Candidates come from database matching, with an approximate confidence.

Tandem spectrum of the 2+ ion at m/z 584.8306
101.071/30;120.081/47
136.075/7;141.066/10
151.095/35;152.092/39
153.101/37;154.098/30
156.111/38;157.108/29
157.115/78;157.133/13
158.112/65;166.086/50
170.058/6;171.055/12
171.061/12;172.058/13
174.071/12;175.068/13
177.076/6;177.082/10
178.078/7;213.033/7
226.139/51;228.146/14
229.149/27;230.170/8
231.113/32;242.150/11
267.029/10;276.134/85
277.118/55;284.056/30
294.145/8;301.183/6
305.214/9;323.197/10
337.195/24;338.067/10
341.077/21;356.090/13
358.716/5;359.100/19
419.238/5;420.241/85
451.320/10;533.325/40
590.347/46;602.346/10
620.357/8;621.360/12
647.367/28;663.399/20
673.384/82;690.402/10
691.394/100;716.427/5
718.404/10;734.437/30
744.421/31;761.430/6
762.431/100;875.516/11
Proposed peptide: [TMTpro]-DIGTAIQF, high, 99%
Modifications: a TMTpro tag on the N-terminus
Chemical formula: C47[13C]7H86N10[15N]2O16
Precursor error: +0.5 ppm
Explained intensity: 49%
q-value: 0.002
Taxon: Homo sapiens
Cleavage: one end was not made by the enzyme
Identified fragments:
mz,ion
166.086,y1
294.145,y2
420.241,b1
533.325,b2
590.347,b3
691.394,b4
762.431,b5
875.516,b6
276.134,y2-H2O
277.118,y2-NH3
673.384,b4-H2O
744.421,b5-H2O
663.399,a4
734.437,a5
101.071,immonium Q
120.081,immonium F
305.214,whole tag

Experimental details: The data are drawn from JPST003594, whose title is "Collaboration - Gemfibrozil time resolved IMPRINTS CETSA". Species of origin: Homo sapiens. The sample: strain: PC3; fraction: 8. The protein sample was treated with trypsin for digestion. Acquired on Q Exactive with HCD.